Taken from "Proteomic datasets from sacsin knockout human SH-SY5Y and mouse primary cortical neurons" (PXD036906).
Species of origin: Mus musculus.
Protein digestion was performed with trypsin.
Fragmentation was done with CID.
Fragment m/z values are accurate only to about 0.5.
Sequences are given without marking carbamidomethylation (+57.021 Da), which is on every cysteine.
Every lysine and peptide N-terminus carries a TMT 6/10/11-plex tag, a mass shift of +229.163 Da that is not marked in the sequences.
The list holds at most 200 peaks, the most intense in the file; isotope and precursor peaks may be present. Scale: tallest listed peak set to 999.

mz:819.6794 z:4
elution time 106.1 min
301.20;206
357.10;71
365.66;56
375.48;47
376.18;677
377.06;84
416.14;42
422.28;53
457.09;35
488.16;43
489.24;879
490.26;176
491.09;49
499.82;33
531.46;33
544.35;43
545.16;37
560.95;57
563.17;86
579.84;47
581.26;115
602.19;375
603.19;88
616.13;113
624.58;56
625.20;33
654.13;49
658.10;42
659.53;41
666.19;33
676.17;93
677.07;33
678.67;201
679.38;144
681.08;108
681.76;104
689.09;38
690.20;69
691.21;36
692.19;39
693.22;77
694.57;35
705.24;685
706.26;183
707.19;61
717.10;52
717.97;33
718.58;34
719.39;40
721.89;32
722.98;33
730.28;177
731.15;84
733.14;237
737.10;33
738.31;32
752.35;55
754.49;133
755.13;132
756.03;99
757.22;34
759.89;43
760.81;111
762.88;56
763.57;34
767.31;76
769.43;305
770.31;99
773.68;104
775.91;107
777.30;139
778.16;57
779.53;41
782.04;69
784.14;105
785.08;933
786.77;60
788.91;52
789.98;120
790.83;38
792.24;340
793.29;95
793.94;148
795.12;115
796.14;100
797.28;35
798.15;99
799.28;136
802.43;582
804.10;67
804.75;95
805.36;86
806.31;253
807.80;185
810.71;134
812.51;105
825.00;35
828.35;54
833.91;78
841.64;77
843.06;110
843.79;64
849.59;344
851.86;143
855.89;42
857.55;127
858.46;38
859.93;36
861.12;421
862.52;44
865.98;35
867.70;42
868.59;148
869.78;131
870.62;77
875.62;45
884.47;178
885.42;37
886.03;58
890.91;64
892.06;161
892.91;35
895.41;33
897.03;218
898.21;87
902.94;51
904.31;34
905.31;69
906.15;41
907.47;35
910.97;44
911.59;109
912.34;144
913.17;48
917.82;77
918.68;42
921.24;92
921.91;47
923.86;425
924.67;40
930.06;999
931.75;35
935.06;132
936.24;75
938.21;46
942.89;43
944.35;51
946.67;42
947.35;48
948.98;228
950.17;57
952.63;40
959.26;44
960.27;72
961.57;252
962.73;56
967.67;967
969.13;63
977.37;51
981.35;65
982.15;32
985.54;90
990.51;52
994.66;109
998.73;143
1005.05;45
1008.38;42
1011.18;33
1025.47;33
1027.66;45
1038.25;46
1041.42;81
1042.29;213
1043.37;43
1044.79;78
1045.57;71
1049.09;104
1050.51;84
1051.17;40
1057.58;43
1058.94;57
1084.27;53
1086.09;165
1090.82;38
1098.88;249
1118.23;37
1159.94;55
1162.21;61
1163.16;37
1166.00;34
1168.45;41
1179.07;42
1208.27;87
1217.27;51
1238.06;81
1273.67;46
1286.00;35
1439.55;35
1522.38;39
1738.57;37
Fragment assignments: y1 (376.18), y2 (489.24), y3 (602.19), y4 (730.28), y11^2 (769.43), y13^2 (884.47), y14^2 (948.98), y19^2 (1238.06), b1 (301.20), b5 (705.24), b6 (802.43), b12^2 (755.13), b13^2 (805.36), y12-H3PO4^2 (785.08), y16-H2O^2 (1049.09), b14-H2O^2 (861.12), b15-H3PO4^2 (911.59), b17-H2O^2 (1050.51), b18-H2O^2 (1086.09), y1 iso1 (377.06), y2 iso1 (490.26), y3 iso1 (603.19), b5 iso1 (706.26), y4 iso1 (731.15)
Sequences that fit: {"APPPLPPVYSMETET(+79.97)PTAEDIQLLK": "fairly confident", "APPPLPPVYSMETETPT(+79.97)AEDIQLLK": "doubtful"}
Mods: phosphorylation on T15 | Matched intensity: 31% | Species: Mus musculus | Order not fixed by the main ion series: P2-L5, P7-M11, T15-I21